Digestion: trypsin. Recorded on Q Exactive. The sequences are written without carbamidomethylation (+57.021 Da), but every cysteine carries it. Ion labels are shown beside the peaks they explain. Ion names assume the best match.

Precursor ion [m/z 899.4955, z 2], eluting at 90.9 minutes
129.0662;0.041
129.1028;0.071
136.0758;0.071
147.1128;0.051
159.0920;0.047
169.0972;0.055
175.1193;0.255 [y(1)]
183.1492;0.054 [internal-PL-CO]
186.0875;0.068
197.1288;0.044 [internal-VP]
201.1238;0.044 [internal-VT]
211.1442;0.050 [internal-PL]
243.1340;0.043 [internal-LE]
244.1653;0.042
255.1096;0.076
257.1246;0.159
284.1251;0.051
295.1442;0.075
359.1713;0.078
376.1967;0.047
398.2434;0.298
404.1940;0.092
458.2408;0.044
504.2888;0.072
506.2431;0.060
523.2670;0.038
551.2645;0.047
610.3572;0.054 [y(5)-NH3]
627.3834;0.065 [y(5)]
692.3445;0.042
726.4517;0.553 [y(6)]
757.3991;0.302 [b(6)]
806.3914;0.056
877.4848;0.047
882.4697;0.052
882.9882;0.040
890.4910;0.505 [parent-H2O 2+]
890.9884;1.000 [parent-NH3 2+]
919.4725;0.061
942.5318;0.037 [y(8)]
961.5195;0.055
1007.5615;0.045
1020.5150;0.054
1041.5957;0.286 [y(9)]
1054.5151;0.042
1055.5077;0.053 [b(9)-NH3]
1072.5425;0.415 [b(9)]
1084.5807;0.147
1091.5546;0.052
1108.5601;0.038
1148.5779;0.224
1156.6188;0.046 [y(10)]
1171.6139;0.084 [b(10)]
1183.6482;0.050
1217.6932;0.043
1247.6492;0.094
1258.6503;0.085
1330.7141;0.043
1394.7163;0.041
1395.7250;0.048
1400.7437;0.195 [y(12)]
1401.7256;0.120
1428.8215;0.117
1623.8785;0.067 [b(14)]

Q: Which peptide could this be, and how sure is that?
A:
  QLRPFDVTDVPLLER [confident]